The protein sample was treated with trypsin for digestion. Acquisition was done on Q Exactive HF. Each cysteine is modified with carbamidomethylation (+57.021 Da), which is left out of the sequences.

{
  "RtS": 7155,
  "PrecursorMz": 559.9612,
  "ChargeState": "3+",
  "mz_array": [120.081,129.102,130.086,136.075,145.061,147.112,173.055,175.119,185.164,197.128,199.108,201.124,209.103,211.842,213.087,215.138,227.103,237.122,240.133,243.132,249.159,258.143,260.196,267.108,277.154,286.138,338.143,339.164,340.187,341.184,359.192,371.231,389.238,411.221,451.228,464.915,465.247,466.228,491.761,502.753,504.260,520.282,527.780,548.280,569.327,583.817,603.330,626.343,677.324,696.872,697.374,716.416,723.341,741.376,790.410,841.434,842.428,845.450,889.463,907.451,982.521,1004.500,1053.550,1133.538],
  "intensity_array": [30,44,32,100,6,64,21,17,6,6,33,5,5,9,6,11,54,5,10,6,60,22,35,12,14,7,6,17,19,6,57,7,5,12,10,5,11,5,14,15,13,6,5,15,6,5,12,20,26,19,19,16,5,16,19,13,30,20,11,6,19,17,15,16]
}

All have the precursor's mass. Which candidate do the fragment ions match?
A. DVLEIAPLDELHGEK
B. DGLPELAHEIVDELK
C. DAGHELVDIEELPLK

B fits best.

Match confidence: high
Ions assigned:
ion	m/z
y1-18	129.102
y1-17	130.086
a2	145.061
y1	147.112
b2	173.055
a3	258.143
y2	260.196
b3	286.138
internal-AHE	338.143
internal-LPE	340.187
y3-18	371.231
y3	389.238
internal-PELA	411.221
internal-ELAH	451.228
y12(3+)	464.915
y8(2+)	491.761
y4	504.260
internal-PELAH	548.280
y10(2+)	583.817
y5	603.330
internal-PELAHE	677.324
y12(2+)	696.872
y12(2+)+i	697.374
y6	716.416
y7	845.450
y8	982.521
y9	1053.550